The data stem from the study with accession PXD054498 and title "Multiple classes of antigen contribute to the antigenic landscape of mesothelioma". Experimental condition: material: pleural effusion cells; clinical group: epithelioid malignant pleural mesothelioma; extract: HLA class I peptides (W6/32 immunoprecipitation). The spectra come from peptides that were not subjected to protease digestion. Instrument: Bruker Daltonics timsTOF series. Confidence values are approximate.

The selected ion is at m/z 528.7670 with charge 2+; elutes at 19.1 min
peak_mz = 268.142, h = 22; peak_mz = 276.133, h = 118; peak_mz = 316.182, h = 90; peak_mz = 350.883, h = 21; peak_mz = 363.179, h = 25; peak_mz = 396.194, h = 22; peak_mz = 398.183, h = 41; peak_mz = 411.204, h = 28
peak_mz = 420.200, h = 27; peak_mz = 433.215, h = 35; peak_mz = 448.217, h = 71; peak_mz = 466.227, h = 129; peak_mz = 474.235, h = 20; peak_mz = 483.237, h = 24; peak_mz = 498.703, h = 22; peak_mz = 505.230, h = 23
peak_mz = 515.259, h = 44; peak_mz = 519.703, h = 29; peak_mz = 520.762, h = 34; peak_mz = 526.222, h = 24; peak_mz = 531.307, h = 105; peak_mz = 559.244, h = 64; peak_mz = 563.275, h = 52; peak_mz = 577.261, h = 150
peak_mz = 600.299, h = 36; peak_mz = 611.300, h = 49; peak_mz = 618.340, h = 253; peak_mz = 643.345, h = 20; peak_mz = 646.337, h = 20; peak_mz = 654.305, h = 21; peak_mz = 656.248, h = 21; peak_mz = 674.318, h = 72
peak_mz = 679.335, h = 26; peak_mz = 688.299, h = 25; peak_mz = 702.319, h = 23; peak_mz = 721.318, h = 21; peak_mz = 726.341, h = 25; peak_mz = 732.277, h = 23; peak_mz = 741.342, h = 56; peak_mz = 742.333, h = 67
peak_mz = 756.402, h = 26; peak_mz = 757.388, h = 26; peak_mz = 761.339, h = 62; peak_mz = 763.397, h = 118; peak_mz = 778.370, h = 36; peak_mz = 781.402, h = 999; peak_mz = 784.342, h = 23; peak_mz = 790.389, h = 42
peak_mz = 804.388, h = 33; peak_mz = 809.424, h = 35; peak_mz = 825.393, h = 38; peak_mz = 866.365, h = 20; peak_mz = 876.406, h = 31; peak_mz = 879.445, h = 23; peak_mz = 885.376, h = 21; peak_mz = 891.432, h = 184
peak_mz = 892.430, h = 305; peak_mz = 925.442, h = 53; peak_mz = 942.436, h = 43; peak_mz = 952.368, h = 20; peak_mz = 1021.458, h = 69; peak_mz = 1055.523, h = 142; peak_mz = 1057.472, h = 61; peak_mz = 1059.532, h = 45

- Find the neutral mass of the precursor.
  The expression (m/z − 1.00728) × 2 evaluates to 1055.519 Da.

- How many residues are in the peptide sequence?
  9 residues.

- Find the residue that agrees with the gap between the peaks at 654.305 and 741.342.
  For a gap of 87.037, the match is serine (S), with residue mass 87.032.

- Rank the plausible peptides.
  * FQYSKSPSL 99%

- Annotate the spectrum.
  b2 = 276.133, y3 = 316.182, a3 = 411.204, int. YSKS = 466.227, b4 = 526.222, y5 = 531.307, y6 = 618.340, b5 = 654.305, b6 = 741.342, y7-H2O = 763.397, y7 = 781.402, y8-H2O = 891.432, y8-NH3 = 892.430, b8 = 925.442

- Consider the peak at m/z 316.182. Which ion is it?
  m/z 316.182 is labelled y3, which refers to the last 3 residues (PSL), charge 1+.

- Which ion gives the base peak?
  m/z 781.402, ion y7, the last 7 residues (YSKSPSL), charge 1+.

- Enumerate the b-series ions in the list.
  b2, b4, b5, b6 and b8.